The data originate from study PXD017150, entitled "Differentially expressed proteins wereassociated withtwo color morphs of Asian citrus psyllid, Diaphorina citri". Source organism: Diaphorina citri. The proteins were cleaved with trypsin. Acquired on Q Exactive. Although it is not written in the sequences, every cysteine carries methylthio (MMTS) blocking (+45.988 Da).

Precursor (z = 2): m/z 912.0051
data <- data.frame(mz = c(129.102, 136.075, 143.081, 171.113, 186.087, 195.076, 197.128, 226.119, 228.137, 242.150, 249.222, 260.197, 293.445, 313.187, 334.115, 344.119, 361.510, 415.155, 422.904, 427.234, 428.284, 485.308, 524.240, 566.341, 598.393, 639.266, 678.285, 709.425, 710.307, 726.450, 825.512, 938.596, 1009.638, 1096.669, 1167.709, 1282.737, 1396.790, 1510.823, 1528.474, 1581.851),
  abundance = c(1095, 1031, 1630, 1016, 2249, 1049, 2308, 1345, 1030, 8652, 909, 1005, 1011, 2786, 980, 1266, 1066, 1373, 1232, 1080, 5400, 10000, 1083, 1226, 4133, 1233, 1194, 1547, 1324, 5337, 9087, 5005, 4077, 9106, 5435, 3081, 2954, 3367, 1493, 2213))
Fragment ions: 129.102 = y1-H2O, 143.081 = b2, 171.113 = int(AV), 186.087 = int(AN), 226.119 = int(GPA), 242.150 = b3, 260.197 = y2, 313.187 = b4, 344.119 = int(NND), 415.155 = int(ANND), 427.234 = b5, 428.284 = y4, 485.308 = y5, 524.240 = b6-NH3, 598.393 = y6, 639.266 = b7-NH3, 709.425 = y7-NH3, 710.307 = b8-NH3, 726.450 = y7, 825.512 = y8, 938.596 = y9, 1009.638 = y10, 1096.669 = y11, 1167.709 = y12, 1282.737 = y13, 1396.790 = y14, 1510.823 = y15, 1581.851 = y16
Best match: AAVANNDASAIVQLGPALK
P(correct): 99%
Other possibilities: none close
Modifications: none
Molecular formula: C79H135N23O26
Calculated mass: 1821.9949 Da
Error: +0.4 ppm
Intensity explained: 87%
Backbone bonds with an ion: 15 of 18
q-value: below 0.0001
Source protein: Superoxide dismutase (LOC103506397, A0A1S3CW15)
Position in protein: 73-91